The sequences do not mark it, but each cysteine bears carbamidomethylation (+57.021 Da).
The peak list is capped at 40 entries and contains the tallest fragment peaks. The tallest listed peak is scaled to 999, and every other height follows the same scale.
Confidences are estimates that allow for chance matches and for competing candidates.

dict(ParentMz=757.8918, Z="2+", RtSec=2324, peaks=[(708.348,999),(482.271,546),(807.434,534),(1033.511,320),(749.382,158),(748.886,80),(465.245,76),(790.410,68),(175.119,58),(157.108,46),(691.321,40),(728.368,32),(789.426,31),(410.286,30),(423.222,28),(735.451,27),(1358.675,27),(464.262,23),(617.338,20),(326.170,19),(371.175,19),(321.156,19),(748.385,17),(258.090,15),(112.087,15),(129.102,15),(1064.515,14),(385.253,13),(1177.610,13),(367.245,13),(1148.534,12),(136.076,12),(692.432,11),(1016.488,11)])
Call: RPLDPLDPCLYR [high]
Modified residues: only the fixed ones
Share of listed intensity explained: 95%
Cleavages seen: 7 of 11
Order not shown by the fragments: P2-L3, P5-D7, P8-C9
Peak labels:
m/z 175.12: y1+
m/z 708.35: y5+
m/z 1033.51: y8+
m/z 1148.53: y9+
m/z 1358.68: y11+
m/z 367.25: b3+
m/z 482.27: b4+
m/z 807.43: b7+
m/z 1064.52: b9+
m/z 1177.61: b10+
m/z 157.11: y1-H2O+
m/z 321.16: y2-NH3+
m/z 691.32: y5-NH3+
m/z 1016.49: y8-NH3+
m/z 464.26: b4-H2O+
m/z 465.25: b4-NH3+
m/z 789.43: b7-H2O+
m/z 790.41: b7-NH3+
m/z 748.89: precursor-H2O++
m/z 749.38: precursor-NH3++
m/z 258.09: PC internal
m/z 326.17: PLD internal
m/z 371.18: PCL internal
m/z 423.22: PLDP internal
m/z 112.09: immonium R-NH3
m/z 136.08: immonium Y

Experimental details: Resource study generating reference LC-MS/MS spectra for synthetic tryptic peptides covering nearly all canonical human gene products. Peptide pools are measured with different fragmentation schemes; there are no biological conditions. Recorded for this sample: run type: standard. For these spectra the fragmentation method was HCD. The sample consists of synthetic peptides.